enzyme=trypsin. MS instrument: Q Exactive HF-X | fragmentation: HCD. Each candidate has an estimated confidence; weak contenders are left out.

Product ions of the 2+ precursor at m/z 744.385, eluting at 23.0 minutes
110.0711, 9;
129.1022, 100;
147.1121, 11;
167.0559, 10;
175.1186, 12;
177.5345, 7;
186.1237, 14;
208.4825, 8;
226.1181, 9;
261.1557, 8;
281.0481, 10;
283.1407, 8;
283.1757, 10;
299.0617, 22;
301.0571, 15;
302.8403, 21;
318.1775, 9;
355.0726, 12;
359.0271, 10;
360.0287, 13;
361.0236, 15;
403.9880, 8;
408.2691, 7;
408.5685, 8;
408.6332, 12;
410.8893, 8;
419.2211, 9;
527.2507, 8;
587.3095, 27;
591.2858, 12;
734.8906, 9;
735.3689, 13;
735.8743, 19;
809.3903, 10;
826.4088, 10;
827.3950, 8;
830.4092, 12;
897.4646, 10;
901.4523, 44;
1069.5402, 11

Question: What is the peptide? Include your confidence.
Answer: YVGRDPAAAPATGNK
Match confidence: very high

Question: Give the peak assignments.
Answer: 129.1022 (y1-H2O) | 901.4523 (b9) | 587.3095 (y6) | 735.8743 (prec-NH3^2) | 735.3689 (prec-H2O^2) | 591.2858 (b5) | 830.4092 (b8) | 1069.5402 (b11) | 147.1121 (y1) | 897.4646 (y10) | 419.2211 (y4) | 318.1775 (y3) | 261.1557 (y2)

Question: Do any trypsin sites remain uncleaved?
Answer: Missed sites: 1, after R4.

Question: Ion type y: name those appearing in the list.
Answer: y1, y2, y3, y4, y6 and y10.

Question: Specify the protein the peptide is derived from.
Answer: 2-oxoglutarate dehydrogenase-like, mitochondrial (Ogdhl, E9Q7L0), residues 990 to 1004.

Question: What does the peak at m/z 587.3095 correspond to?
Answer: The identity of the m/z 587.3095 peak is y6: the last 6 residues (PATGNK), charge 1+.